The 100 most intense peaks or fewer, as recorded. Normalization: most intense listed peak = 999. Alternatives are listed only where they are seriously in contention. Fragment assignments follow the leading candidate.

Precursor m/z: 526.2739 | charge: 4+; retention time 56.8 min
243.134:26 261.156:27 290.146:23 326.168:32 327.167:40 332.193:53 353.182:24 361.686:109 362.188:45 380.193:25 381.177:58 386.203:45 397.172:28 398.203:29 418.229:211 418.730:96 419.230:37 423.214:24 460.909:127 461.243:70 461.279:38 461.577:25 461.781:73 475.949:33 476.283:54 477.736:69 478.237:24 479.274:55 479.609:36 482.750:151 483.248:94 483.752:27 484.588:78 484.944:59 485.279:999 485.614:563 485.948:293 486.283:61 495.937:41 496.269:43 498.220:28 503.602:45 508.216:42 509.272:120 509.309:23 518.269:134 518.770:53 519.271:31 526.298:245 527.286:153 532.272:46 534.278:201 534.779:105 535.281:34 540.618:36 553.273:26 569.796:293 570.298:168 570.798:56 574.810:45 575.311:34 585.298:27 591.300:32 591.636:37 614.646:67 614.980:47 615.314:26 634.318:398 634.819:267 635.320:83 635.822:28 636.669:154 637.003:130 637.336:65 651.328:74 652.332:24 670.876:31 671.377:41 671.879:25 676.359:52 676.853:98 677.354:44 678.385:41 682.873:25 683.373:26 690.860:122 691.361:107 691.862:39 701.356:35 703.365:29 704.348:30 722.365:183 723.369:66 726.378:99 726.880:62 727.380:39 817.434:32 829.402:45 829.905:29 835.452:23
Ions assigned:
261.156,y3
332.193,y4
477.736,y10^2+
534.278,y11^2+
569.796,y12^2+
634.318,y13^2+
423.214,y13^3+
690.860,y14^2+
460.909,y14^3+
726.378,y15^2+
484.588,y15^3+
540.618,y17^3+
651.328,b6
326.168,b6^2+
722.365,b7
361.686,b7^2+
835.452,b8
418.229,b8^2+
482.750,b9^2+
518.269,b10^2+
574.810,b11^2+
829.402,b16^2+
553.273,b16^3+
614.646,b18^3+
704.348,b7-H2O
817.434,b8-H2O
243.134,LE internal
362.188,b7^2+ iso1
418.730,b8^2+ iso1
419.230,b8^2+ iso2
461.243,y14^3+ iso1
461.577,y14^3+ iso2
478.237,y10^2+ iso1
483.248,b9^2+ iso1
483.752,b9^2+ iso2
518.770,b10^2+ iso1
519.271,b10^2+ iso2
534.779,y11^2+ iso1
535.281,y11^2+ iso2
570.298,y12^2+ iso1
570.798,y12^2+ iso2
575.311,b11^2+ iso1
614.980,b18^3+ iso1
615.314,b18^3+ iso2
634.819,y13^2+ iso1
635.320,y13^2+ iso2
635.822,y13^2+ iso3
652.332,b6 iso1
691.361,y14^2+ iso1
691.862,y14^2+ iso2
723.369,b7 iso1
726.880,y15^2+ iso1
727.380,y15^2+ iso2
829.905,b16^2+ iso1
Putative peptide: HLMTPAALEAIDHADALAGGK (almost certain)
Formula: C91H148N26O29S | Calculated monoisotopic mass: 2101.0626 Da | Precursor mass error: +1.8 ppm | Matched intensity: 51% | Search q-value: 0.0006 | Measured neutral mass: 2101.066 Da

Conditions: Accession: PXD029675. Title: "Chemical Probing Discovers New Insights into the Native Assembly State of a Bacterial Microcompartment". Species of origin: Salmonella enterica subsp. enterica serovar Typhimurium str. LT2. Microcompartments cross-linked with DSSO (1 h, room temperature), quenched with DTT, S-Trap trypsin digestion; Orbitrap Fusion Lumos with ETD, MS2 or MS2-MS3 acquisition for cross-link identification. The sample: strain: LT2; treatment: DSSO cross-linker. Enzymatic digestion was performed using trypsin. Run on Orbitrap Fusion Lumos, fragmented with CID.